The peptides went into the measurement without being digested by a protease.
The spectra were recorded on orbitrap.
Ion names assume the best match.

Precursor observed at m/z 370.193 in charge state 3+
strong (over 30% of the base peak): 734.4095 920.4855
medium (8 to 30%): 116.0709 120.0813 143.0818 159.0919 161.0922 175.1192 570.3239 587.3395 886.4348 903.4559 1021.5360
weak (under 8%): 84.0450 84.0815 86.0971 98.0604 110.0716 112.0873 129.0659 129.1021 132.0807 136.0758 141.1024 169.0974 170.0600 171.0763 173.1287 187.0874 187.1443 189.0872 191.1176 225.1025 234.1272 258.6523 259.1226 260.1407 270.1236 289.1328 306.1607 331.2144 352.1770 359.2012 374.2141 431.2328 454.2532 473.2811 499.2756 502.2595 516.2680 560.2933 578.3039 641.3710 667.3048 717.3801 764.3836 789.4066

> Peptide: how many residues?
9 amino acid residues.

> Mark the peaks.
175.1192: y1 +R
258.6523: y4++ +NAR
587.3395: y5 +A
734.4095: y6 +F
920.4855: y7 +W
1021.5360: y8 +T
189.0872: b2 +ST
499.2756: y4-NH3
717.3801: y6-NH3
903.4559: y7-NH3
502.2595: y8-H2O++
171.0763: b2-H2O
161.0922: a2
112.0873: immonium R-NH3
120.0813: immonium F
159.0919: immonium W

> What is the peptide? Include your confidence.
1. STWFANARR 99%

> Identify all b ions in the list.
b2.

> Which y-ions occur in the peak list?
y1, y4, y5, y6, y7 and y8.

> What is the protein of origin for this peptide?
Iroquois-class homeodomain protein IRX-4 (IRX4, P78413), residues 190 to 198 (shared; other genes: 5).

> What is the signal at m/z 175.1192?
The annotation at m/z 175.1192 is y1, which stands for the last residue (R), charge 1+.